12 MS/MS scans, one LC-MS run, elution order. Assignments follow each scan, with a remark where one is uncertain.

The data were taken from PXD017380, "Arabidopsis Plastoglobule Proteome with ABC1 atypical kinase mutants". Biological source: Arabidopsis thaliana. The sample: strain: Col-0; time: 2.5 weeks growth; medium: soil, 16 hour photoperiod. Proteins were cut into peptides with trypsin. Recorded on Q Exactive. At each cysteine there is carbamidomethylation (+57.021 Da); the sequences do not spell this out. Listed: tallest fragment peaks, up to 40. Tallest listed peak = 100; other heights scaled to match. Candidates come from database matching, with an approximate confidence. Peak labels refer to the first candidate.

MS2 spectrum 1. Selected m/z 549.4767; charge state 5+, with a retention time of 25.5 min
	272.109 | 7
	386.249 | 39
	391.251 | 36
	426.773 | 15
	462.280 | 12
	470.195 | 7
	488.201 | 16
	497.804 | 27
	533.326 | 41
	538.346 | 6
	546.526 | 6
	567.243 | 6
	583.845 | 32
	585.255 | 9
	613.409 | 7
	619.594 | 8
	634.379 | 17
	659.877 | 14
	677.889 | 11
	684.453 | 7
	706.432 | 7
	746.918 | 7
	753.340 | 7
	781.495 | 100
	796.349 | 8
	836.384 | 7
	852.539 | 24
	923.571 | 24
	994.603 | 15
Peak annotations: y6 at 613.409, y7 +A at 684.453, y8 +P at 781.495, y8(2+) at 391.251, y9 +A at 852.539, y9(2+) at 426.773, y10 +A at 923.571, y10(2+) at 462.280, y11 +A at 994.603, y11(2+) at 497.804, y12(2+) +A at 533.326, y13(2+) +T at 583.845, y14(2+) +T at 634.379, y15(2+) +S at 677.889, b5 at 488.201, b6 +P at 585.255, b8 +PA at 753.340, b5-H2O at 470.195, b6-H2O at 567.243, b9-H2O at 836.384
Possible sequences:
#1 AAEDTPPATASSDSSSTTAAAAPAKVPAAK via the M+1 peak | highly likely, 90%
Modifications: none
Measured neutral mass: 2742.347 Da (M+1 peak)
Order taken from the database: A1-T5, P7-A8, T9-S15, K25-K30

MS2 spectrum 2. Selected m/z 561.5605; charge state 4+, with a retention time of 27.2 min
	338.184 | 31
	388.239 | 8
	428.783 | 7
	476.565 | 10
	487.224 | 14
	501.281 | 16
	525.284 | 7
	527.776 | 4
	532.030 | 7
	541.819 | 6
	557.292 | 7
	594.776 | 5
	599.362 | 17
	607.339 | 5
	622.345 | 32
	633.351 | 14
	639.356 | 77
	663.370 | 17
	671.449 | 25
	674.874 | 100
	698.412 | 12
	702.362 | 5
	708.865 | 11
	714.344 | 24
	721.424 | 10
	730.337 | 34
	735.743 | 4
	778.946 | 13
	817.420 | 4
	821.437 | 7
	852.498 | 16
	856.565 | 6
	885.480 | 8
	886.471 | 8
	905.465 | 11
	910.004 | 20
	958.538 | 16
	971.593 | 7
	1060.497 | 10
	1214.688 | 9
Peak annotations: y6 at 671.449, y8 +GK at 856.565, y8(2+) at 428.783, y9 +N[+0.9840] at 971.593, y11 +DQ at 1214.688, y14(2+) +TLK at 778.946, y15(2+) +F at 852.498, y16(2+) +D at 910.004, y17(2+) +P at 958.538, y17(3+) at 639.356, y10-NH3(2+) at 541.819, y12-NH3(2+) at 663.370, prec-NH3(4+) at 557.292
Possible sequences:
#1 GQAAPDFTLKDQN[+0.9840]GKPVSLKK | highly likely, 90%
Modifications: deamidation on N13
Precursor mass error: +7.6 ppm
Measured neutral mass: 2242.213 Da
Order taken from the database: G1-A4, T8-K10, D11-Q12, G14-K15, P16-K21

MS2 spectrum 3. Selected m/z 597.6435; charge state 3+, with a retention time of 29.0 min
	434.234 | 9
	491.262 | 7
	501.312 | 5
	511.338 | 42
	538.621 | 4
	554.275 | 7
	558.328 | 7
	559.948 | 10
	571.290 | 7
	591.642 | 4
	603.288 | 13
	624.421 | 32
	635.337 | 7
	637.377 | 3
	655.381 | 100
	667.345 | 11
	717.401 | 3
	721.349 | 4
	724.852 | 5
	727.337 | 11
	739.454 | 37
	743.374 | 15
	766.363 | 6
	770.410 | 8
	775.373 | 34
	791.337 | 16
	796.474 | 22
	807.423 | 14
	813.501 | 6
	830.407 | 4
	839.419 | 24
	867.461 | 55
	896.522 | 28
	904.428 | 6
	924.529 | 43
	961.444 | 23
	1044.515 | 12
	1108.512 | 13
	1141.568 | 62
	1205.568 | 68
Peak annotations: y7 at 791.337, y8 +I at 904.428, y9 +G at 961.444, y10 +F at 1108.512, y11 +P at 1205.568, y11(2+) at 603.288, y13(2+) +DK at 724.852, y14(2+) +T at 775.373, y15(2+) +K at 839.419, y15(3+) at 559.948, y7-CH4SO at 727.337, y10-CH4SO at 1044.515, y11-CH4SO at 1141.568, y11-CH4SO(2+) at 571.290, y14-CH4SO(2+) at 743.374, y14-H2O(2+) at 766.363, y15-CH4SO(2+) at 807.423, y15-H2O(2+) at 830.407, prec-H2O(3+) at 591.642
Possible sequences:
#1 IKTDKPFGIN[-17.0265]GSM[+15.9949]DLR | more likely than not, 70%
Measured neutral mass: 1789.909 Da

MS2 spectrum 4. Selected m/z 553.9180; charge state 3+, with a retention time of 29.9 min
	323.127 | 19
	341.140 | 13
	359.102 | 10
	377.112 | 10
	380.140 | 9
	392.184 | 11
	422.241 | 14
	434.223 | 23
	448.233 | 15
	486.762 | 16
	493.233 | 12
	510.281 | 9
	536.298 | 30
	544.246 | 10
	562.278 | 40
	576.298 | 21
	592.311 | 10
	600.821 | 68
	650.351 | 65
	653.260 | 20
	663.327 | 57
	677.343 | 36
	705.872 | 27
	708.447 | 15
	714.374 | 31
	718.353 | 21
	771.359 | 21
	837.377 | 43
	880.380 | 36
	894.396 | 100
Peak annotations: y3 +CVR[+14.0157] at 448.233, y4 +Q at 576.298, y5 +T at 677.343, y6 +C at 837.377, y7 +G at 894.396, b3 +IYD at 392.184, b4 +T at 493.233, b5 +C at 653.260, int DTC-H2O at 359.102, int DTC at 377.112
Possible sequences:
#1 IYDTCIGCTQCVR[+14.0157] | more likely than not, 80%
Measured neutral mass: 1658.732 Da

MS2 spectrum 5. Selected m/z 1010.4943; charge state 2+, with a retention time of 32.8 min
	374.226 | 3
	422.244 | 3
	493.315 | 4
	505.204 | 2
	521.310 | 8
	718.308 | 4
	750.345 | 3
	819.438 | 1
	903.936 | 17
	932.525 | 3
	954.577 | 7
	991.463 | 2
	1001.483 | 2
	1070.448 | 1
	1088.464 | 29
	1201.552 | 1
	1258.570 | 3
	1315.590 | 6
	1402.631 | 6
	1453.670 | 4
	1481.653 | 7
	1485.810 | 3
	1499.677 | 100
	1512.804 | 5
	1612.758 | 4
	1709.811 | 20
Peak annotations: y6 at 718.308, y10 at 1088.464, y11 +L at 1201.552, y12 +G at 1258.570, y13 +G at 1315.590, y14 +S at 1402.631, y15 +P at 1499.677, y15(2+) at 750.345, y16 +L at 1612.758, y17 +P at 1709.811, y18(2+) +P at 903.936, b6 at 521.310, b10 at 819.438, b11 +L at 932.525, y10-H2O at 1070.448, y15-H2O at 1481.653, a6 at 493.315, prec-H2O(2+) at 1001.483
Possible sequences:
#1 VGGPPLPSGGLPGTDNS[+27.9949]DQAR | more likely than not, 75%
Measured neutral mass: 2018.974 Da

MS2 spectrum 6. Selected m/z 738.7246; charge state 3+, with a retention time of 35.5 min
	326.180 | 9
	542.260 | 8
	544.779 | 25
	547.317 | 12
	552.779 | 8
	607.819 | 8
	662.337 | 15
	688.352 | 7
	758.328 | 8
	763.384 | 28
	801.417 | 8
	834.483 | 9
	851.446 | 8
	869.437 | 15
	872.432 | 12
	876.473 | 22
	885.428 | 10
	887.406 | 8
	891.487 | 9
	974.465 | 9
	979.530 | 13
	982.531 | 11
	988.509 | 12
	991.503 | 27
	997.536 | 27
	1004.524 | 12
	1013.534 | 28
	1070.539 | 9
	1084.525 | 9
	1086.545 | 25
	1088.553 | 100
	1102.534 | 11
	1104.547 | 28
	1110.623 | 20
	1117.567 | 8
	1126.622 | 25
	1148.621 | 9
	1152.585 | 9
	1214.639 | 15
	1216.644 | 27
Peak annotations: none made
Possible sequences: unidentified
Measured neutral mass: 2213.152 Da

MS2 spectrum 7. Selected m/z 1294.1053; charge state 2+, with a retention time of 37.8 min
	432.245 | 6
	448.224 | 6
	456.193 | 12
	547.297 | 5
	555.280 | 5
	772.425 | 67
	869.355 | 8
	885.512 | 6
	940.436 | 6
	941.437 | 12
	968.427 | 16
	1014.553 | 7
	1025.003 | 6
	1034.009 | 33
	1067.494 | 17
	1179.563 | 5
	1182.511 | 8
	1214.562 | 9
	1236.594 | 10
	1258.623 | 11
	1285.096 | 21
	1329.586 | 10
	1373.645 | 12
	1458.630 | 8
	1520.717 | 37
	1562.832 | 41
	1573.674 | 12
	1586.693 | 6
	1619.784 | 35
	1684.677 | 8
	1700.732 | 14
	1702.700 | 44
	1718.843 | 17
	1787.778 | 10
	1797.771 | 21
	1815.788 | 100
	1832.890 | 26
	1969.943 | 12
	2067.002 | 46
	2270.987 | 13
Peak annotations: y4 at 432.245, y8 at 772.425, y9 +I at 885.512, y10 +E at 1014.553, y12 +ED at 1258.623, y13 +D at 1373.645, y14 +F at 1520.717, y15 +V at 1619.784, y16 +V at 1718.843, y17 +N at 1832.890, y18 +H at 1969.943, y19 +P at 2067.002, y19(2+) at 1034.009, y22(2+) +AGY at 1179.563, y23(2+) +N at 1236.594, b8 at 869.355, b9 +V at 968.427, b10 +V at 1067.494, b11 +F at 1214.562, b12 +D at 1329.586, b13 +E at 1458.630, b14 +D at 1573.674, b15 +E at 1702.700, b16 +I at 1815.788, b21 at 2270.987, y19-H2O(2+) at 1025.003, b15-H2O at 1684.677, b16-H2O at 1797.771, prec-H2O(2+) at 1285.096, int PHNVV at 547.297, int PSGVDV at 555.280
Possible sequences:
#1 N[+0.9840]NAGYPHNVVFDEDEIPSGVDVAK | highly likely, 85%
#2 NN[+0.9840]AGYPHNVVFDEDEIPSGVDVAK | less likely, 10%
Modifications: deamidation on N1
Precursor mass error: +3.3 ppm
Measured neutral mass: 2586.196 Da
Order taken from the database: A3-Y5, P17-V20, V22-K24

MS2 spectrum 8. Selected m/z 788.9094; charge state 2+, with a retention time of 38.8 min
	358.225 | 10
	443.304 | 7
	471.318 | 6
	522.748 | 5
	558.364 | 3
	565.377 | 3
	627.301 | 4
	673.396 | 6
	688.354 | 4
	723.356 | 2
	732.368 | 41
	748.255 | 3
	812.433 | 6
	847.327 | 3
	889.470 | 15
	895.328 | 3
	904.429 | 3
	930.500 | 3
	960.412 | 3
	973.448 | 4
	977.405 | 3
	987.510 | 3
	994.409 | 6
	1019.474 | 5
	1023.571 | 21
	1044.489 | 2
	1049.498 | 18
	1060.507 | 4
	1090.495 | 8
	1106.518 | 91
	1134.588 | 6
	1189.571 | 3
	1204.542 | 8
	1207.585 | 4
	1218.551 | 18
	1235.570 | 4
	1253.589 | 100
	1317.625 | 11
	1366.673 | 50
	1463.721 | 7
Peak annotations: y5 at 558.364, y6 +S[+27.9949] at 673.396, y8 +TD at 889.470, y9 +C at 1049.498, y10 +G at 1106.518, y11 +F at 1253.589, y11(2+) at 627.301, y12 +L at 1366.673, y13 +P at 1463.721, y13(2+) at 732.368, b6 at 688.354, b8 +TD at 904.429, b10 +S[+27.9949]A at 1090.495, b11 +Q at 1218.551, b12 +V at 1317.625, y11-H2O at 1235.570, y13-H2O(2+) at 723.356
Possible sequences:
#1 LPLFGCTDS[+27.9949]AQVLK | highly likely, 90%
Modifications: formylation on S9
Precursor mass error: +4.8 ppm
Measured neutral mass: 1575.804 Da
Order taken from the database: T7-D8, L13-K14

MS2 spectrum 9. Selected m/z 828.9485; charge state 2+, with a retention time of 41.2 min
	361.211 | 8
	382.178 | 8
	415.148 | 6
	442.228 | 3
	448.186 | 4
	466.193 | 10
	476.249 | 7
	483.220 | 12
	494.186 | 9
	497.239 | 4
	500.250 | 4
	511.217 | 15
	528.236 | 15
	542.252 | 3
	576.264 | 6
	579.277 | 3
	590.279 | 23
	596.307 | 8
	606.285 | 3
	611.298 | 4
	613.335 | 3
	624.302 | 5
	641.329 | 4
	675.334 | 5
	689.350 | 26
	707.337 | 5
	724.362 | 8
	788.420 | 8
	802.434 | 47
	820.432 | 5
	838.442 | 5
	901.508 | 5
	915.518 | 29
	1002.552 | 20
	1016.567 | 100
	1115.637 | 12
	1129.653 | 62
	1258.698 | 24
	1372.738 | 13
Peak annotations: y3 +AE[+14.0157]K at 361.211, y5 +ND at 590.279, y6 +V at 689.350, y7 +L at 802.434, y8 +I at 915.518, y9 +T at 1016.567, y10 +I at 1129.653, y11 +E at 1258.698, y12 +N at 1372.738, b6 at 641.329, b4-NH3 at 382.178, b5-NH3 at 511.217, b6-NH3 at 624.302, b7-H2O at 724.362, b8-NH3 at 838.442, a6 at 613.335, prec-NH3(2+) at 820.432
Possible sequences:
#1 IGNNEITILVNDAE[+14.0157]K | more likely than not, 80%
Measured neutral mass: 1655.882 Da

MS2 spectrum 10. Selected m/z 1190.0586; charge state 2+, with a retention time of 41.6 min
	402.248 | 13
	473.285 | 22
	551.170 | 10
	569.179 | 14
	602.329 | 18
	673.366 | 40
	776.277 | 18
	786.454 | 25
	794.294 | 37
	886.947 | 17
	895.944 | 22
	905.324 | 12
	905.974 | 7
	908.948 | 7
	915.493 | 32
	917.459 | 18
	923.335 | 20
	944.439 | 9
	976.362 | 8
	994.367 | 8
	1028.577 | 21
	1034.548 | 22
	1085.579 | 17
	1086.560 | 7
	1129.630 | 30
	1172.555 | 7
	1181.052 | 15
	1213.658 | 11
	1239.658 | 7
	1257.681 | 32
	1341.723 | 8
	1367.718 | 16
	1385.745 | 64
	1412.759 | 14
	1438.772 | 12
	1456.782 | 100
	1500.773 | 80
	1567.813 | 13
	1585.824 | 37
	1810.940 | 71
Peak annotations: y3 +NLR at 402.248, y4 +A at 473.285, y5 +E at 602.329, y6 +A at 673.366, y7 +I at 786.454, y8 +E at 915.493, y9 +L at 1028.577, y10 +T at 1129.630, y11 +Q at 1257.681, y12 +Q at 1385.745, y13 +A at 1456.782, y14 +E at 1585.824, y16 +PQ at 1810.940, y16(2+) at 905.974, b5 at 569.179, b7 +PQ at 794.294, b8 +E at 923.335, b9 +A at 994.367, y13-H2O at 1438.772, y14-H2O at 1567.813, b5-H2O at 551.170, b7-H2O at 776.277, b8-H2O at 905.324, b9-H2O at 976.362, prec-H2O(2+) at 1181.052
Possible sequences:
#1 NSDIDPQEAQQTLEIAEANLR with an aluminium ion in place of three protons (+23.958 Da) (unlocalised) | highly likely, 90%
Measured neutral mass: 2378.103 Da

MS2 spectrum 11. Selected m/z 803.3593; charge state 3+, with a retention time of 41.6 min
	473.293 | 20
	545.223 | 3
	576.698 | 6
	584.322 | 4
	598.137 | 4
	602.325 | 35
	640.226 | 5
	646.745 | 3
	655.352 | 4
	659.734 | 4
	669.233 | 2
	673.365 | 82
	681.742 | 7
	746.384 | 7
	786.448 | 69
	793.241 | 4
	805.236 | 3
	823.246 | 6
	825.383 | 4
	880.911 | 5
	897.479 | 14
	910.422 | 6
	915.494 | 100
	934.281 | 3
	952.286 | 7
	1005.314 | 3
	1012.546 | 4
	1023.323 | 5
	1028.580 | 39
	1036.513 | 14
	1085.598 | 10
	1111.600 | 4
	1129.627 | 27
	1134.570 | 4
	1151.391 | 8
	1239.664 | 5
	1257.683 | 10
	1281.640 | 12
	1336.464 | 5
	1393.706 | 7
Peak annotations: y5 at 602.325, y6 +A at 673.365, y7 +I at 786.448, y8 +E at 915.494, y9 +L at 1028.580, y10 +T at 1129.627, y11 +Q at 1257.683, b5 at 598.137, b7 +PQ at 823.246, b8 +E at 952.286, b9 +A at 1023.323, b10 +Q at 1151.391, y5-H2O at 584.322, y6-H2O at 655.352, y8-H2O at 897.479, y10-H2O at 1111.600, y11-H2O at 1239.664, b7-H2O at 805.236, b8-H2O at 934.281, b9-H2O at 1005.314
Possible sequences:
#1 NSDIDPQEAQQTLEIAEANLR + an iron(III) ion in place of three protons (+52.911 Da) (site open) | highly likely, 90%
Measured neutral mass: 2407.056 Da

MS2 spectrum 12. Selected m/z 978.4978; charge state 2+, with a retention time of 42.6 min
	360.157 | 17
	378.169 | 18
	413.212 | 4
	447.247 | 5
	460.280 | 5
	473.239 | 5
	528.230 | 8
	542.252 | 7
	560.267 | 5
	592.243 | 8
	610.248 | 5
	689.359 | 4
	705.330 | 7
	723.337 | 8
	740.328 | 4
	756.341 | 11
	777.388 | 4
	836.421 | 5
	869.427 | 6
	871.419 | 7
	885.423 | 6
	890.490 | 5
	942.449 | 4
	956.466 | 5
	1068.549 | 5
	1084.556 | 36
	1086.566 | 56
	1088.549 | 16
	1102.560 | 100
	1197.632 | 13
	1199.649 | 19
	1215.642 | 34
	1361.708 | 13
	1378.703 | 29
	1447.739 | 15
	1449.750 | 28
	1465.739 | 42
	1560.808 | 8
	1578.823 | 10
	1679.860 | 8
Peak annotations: none made
Possible sequences: no confident match
Measured neutral mass: 1954.981 Da